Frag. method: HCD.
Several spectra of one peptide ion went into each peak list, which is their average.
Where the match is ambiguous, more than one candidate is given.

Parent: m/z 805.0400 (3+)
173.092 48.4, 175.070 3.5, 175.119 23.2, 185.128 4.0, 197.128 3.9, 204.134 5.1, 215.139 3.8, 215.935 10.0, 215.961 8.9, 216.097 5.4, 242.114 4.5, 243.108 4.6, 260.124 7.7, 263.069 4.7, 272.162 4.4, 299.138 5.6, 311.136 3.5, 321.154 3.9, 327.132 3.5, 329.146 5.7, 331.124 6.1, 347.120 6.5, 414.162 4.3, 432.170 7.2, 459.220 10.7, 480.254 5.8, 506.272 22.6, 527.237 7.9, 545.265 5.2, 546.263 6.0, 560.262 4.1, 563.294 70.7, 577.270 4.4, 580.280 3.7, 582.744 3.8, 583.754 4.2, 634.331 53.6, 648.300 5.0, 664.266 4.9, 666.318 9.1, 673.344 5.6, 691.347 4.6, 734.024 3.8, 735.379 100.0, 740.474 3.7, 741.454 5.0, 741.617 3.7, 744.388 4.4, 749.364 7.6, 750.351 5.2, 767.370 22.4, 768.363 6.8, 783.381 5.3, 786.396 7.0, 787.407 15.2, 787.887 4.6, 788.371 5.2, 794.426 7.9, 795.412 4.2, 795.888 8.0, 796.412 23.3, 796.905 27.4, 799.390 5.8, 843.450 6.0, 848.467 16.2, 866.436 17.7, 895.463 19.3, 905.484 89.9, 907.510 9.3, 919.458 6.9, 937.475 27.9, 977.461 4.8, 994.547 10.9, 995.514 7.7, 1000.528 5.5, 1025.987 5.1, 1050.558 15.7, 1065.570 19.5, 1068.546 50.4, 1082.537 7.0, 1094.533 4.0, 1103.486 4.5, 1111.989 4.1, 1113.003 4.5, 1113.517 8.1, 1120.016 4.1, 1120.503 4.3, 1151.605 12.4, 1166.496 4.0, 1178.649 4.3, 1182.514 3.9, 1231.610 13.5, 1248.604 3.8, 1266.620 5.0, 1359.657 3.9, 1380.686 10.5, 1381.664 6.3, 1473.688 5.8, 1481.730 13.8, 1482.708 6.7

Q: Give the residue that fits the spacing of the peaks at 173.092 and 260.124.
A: Delta = 87.032; match: serine (S) (residue mass 87.032).

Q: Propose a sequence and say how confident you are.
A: TASSGDYNKN[+15.9949]QYYGITAGPAYR, 99%

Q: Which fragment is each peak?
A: 175.119 y1 +R; 506.272 y4 +PAY; 563.294 y5 +G; 634.331 y6 +A; 735.379 y7 +T; 848.467 y8 +I; 905.484 y9 +G; 1068.546 y10 +Y; 1231.610 y11 +Y; 1359.657 y12 +Q; 173.092 b2 +TA; 260.124 b3 +S; 321.154 y2-NH3; 546.263 y5-NH3; 242.114 b3-H2O; 329.146 b4-H2O; 582.744 b11-H2O++; 175.070 SS internal; 197.128 IT-H2O internal; 215.139 IT internal; 272.162 GIT internal; 299.138 YY-CO internal; 327.132 YY internal; 347.120 SSGD internal

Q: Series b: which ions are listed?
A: b2 and b3.

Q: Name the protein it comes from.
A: Outer membrane protein X (ompX, P0A917), residues 74 to 95.

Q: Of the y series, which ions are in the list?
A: y1, y4, y5, y6, y7, y8, y9, y10, y11 and y12.